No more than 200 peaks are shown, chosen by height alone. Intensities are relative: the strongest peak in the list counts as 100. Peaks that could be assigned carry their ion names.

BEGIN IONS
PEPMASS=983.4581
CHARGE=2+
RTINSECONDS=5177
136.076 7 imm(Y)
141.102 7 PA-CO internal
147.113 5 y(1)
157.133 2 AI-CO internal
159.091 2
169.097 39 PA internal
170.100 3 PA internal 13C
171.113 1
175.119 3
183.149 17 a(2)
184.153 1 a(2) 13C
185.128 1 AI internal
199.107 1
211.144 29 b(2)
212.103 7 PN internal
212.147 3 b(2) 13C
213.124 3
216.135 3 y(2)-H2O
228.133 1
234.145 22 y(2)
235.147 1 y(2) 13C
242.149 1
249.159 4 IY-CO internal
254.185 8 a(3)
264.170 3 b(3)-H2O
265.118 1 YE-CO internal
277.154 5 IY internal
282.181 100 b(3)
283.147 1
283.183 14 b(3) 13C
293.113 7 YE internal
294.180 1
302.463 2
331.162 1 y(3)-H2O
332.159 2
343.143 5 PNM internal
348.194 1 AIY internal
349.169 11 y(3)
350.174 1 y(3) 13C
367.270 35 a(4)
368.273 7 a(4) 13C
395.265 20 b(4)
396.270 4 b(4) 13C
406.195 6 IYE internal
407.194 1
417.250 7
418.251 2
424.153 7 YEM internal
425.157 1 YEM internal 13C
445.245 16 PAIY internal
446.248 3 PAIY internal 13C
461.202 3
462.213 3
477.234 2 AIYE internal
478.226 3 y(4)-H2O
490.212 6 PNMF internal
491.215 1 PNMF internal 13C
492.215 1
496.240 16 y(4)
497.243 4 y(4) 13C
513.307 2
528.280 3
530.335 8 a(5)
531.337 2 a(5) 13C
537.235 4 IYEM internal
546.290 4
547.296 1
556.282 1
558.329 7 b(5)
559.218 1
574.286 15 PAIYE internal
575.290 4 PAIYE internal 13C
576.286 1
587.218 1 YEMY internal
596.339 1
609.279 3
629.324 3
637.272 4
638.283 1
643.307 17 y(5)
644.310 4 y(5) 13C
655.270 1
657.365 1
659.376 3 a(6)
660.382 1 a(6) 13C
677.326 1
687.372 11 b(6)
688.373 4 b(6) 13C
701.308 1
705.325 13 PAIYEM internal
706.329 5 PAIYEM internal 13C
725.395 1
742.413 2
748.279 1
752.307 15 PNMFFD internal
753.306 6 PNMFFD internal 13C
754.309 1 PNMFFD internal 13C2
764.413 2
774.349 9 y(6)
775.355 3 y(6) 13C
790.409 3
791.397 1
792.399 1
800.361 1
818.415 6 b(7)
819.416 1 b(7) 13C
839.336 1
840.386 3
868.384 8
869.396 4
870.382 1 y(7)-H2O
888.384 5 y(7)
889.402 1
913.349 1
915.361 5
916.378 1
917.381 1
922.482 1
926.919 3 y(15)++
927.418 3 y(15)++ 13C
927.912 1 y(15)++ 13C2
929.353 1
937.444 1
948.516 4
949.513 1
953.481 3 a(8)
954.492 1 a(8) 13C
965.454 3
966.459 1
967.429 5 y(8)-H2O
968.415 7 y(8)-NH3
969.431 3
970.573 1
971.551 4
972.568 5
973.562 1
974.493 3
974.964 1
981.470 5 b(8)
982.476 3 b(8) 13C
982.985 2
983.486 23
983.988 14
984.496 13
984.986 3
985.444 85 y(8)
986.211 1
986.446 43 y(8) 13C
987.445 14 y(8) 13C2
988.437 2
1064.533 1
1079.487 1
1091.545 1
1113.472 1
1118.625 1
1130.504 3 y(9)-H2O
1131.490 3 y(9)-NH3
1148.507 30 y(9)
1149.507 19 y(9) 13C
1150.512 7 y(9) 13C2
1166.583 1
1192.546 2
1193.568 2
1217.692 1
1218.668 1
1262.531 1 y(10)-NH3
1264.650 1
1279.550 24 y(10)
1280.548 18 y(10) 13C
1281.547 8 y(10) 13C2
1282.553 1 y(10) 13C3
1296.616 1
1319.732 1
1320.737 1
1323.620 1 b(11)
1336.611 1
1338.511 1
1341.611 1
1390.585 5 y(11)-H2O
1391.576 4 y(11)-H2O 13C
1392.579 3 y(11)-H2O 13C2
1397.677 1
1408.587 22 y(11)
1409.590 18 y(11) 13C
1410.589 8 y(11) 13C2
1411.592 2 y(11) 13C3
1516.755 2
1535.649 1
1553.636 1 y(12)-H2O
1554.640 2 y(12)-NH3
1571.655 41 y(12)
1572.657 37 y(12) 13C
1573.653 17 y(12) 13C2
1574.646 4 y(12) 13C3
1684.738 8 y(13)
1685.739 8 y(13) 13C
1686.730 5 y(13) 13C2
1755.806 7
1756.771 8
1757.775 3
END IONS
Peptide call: LPAIYEMYPNMFFDSK
Estimated confidence: almost certain, 99%
Modified residues: none; Error: -1.8 ppm; Precursor neutral mass: 1964.902 Da; Order taken from the database: none

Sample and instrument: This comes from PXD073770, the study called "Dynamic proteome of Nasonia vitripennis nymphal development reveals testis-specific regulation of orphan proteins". The sample was sourced from Nasonia vitripennis. Enzyme used for proteolysis: trypsin. Tandem mass spectra were obtained on Q Exactive HF.